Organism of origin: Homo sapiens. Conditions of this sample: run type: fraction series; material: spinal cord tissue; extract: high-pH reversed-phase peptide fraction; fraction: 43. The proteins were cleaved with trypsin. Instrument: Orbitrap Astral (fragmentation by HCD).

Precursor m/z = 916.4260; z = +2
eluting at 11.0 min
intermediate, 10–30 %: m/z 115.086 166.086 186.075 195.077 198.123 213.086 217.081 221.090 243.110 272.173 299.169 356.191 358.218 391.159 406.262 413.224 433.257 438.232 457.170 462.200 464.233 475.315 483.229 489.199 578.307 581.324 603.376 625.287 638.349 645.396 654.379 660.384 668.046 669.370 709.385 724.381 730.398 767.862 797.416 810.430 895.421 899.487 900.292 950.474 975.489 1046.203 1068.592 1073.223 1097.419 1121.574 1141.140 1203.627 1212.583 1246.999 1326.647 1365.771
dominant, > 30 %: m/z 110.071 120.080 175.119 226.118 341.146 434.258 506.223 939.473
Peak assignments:
- y1+ +F, 166.086
- y4+ +PQD, 506.223
- b1+ +(tmtpro)-E, 434.258
- b2+ +F, 581.324
- b3+ +G, 638.349
- b4+ +A, 709.385
- b5+ +T, 810.430
- b6+ +E, 939.473
- b8+ +C(cam)I, 1212.583
- b9+ +N, 1326.647
- y3-H2O+, 391.159
- y4-NH3+, 489.199
- a1+, 406.262
- int. PQD, 341.146
- Imm-F, 120.080
Candidate peptides:
1. (tmtpro)-EFGATEC(cam)INPQDF 99%
PTMs: a TMTpro tag on the N-terminus and carbamidomethylation on C7
Formula: C74[13C]7H119N17[15N]2O27S
Theoretical neutral mass: 1830.8419 Da
Mass error: -2.4 ppm
Explained intensity: 33%
From protein: Alcohol dehydrogenase class-3 (ADH5, P11766)
Residues: 234-246
Organism: Homo sapiens
Precursor neutral mass: 1830.837 Da
Specificity: one end was not made by the enzyme